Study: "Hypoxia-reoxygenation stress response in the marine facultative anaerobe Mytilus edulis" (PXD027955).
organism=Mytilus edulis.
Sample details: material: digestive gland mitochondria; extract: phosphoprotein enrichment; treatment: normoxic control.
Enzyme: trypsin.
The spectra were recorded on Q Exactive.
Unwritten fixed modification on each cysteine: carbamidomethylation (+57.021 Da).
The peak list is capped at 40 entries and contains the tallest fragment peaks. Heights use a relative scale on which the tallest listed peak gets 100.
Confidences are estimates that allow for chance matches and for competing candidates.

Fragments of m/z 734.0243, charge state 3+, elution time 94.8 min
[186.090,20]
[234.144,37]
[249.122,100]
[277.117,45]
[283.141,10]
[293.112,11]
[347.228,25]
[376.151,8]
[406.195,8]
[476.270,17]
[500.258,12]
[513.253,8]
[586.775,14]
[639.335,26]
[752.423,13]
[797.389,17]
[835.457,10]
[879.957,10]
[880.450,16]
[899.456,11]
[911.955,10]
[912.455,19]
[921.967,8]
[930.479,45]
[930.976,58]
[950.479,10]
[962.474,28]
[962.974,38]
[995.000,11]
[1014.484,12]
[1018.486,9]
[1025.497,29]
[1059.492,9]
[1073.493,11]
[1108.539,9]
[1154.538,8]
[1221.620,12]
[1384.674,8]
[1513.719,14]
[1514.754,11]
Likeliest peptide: FETGNARPAEIDM(ox)LYELSK
P(correct): 99%
Next best: none in contention
Formula: C96H150N24O33S
Calculated mass: 2199.0518 Da
Precursor mass error: -0.3 ppm
Intensity explained: 72%
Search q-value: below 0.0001
Protein match: NADH dehydrogenase [ubiquinone] flavoprotein 1, mitochondrial (MEDL_44865, A0A8S3TEM8)
Protein positions: 163-181
Species: Mytilus edulis
Order not fixed by the main ion series: F1-E2, G4-E10, S18-K19
Assignments:
[186.090,20] (?)
[234.144,37] (y2)
[249.122,100] (a2)
[277.117,45] (b2)
[283.141,10] (?)
[293.112,11] (internal YE)
[347.228,25] (y3)
[376.151,8] (internal IDM(ox))
[406.195,8] (internal LYE)
[476.270,17] (y4)
[500.258,12] (?)
[513.253,8] (?)
[586.775,14] (?)
[639.335,26] (y5)
[752.423,13] (y6)
[797.389,17] (?)
[835.457,10] (y7-CH4SO)
[879.957,10] (y16-CH4SO^2)
[880.450,16] (?)
[899.456,11] (y7)
[911.955,10] (y16^2)
[912.455,19] (y16^2+i)
[921.967,8] (?)
[930.479,45] (y17-CH4SO^2)
[930.976,58] (y17-CH4SO^2+i)
[950.479,10] (y8-CH4SO)
[962.474,28] (y17^2)
[962.974,38] (y17^2+i)
[995.000,11] (?)
[1014.484,12] (y8)
[1018.486,9] (b18-H2O^2)
[1025.497,29] (?)
[1059.492,9] (?)
[1073.493,11] (b10)
[1108.539,9] (?)
[1154.538,8] (?)
[1221.620,12] (?)
[1384.674,8] (?)
[1513.719,14] (?)
[1514.754,11] (?)